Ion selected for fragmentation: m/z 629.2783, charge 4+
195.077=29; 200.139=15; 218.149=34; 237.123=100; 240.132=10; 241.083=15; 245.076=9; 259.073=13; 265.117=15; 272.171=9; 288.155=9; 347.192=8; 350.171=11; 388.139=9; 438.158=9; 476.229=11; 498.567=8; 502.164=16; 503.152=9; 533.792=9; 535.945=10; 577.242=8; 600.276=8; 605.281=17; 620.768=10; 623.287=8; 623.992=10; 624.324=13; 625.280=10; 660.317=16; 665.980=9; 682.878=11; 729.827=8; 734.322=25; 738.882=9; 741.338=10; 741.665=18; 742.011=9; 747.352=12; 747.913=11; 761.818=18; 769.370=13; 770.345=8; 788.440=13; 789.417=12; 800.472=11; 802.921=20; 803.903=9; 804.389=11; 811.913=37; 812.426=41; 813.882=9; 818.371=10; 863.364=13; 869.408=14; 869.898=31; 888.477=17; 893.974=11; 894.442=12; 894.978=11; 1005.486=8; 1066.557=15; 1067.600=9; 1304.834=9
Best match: QM[Oxidation]EDEKNSFREQLEEEEEAK, probability 90%
Mods: oxidation on M2
Elemental formula: C102H160N28O44S
Precursor error: -0.9 ppm
Explained intensity: 19%
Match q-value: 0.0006
Organism: Mus musculus
Observed mass: 2513.084 Da
Residues whose order the peaks leave open: Q1-K6, N7-L13, A19-K20
Labelled peaks:
- 200.139: y2-H2O
- 218.149: y2
- 259.073: b2-NH3
- 347.192: y3
- 476.229: y4
- 502.164: b4-H2O
- 503.152: b4-NH3
- 605.281: y5
- 734.322: y6
- 863.364: y7
- 869.408: y14^2+

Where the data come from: The sample material stems from Mus musculus. Digestion enzyme: trypsin. Fragmentation: HCD; instrument: Orbitrap Exploris 480.